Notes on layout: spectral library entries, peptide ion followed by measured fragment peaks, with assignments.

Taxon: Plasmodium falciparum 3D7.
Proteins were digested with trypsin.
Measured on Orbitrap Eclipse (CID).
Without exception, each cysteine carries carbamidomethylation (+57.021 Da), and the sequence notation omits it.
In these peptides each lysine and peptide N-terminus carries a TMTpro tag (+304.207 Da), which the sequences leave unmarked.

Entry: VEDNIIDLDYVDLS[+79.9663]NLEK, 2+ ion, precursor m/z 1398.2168
451.3197	24	y1
580.3633	18	y2
648.3532	42	b3
762.3966	15	b4
807.4895	16	y4
875.4821	33	b5
876.5009	25	y5-H3PO4
974.4898	13	y5
988.5680	30	b6
989.5906	87	y6-H3PO4
1087.5785	16	y6
1103.5917	77	b7
1104.6060	100	?
1202.5972	18	y7
1216.2861	11	?
1216.6766	26	b8
1331.7045	71	b9
1332.7053	87	b9 13C
1366.7612	30	y9-H3PO4
1367.7567	39	y9-H3PO4 13C
1372.0645	14	?
1375.3126	15	?
1376.7234	11	?
1464.7369	17	y9
1465.7419	21	y9 13C
1469.8441	11	?
1481.7769	18	y10-H3PO4
1482.7916	22	y10-H3PO4 13C
1494.7745	16	b10
1495.7634	20	?
1512.0942	11	?
1580.7467	11	?
1593.8318	29	b11
1594.8459	67	y11-H3PO4
1692.8489	18	y11
1693.8468	24	y11 13C
1708.8719	39	b12
1709.8662	85	?
1822.9482	25	?
1900.9674	17	?
Match probability: 99%

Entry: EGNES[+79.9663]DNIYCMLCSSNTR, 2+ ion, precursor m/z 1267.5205
434.2575	15	b1
564.2737	9	y5
605.3222	9	b3
724.3044	23	y6
734.3651	15	b4
803.3869	16	b5-H3PO4
837.3884	15	y7
900.4029	5	?
918.4133	65	b6-H3PO4
936.4250	6	?
968.4291	20	y8
1016.3904	20	b6
1032.4567	12	b7-H3PO4
1117.5454	6	?
1128.4608	38	y9
1145.5402	24	b8-H3PO4
1164.0240	6	?
1164.5216	10	?
1173.0270	12	?
1195.0154	6	?
1200.5189	10	?
1201.0177	35	?
1227.5360	27	?
1243.5184	13	b8
1250.0055	9	?
1291.5239	43	y10
1308.6036	19	b9-H3PO4
1404.6083	10	y11
1406.5801	9	b9
1468.6323	8	b10-H3PO4
1500.6404	8	y12-H2O
1501.6306	12	y12-NH3
1518.6493	100	y12
1599.6686	10	b11-H3PO4
1633.6759	18	y13
1702.6989	13	y14-H3PO4
1712.7572	15	b12-H3PO4
1810.7327	7	b12
1831.7416	7	y15-H3PO4
1872.7872	6	b13-H3PO4
Match probability: 99%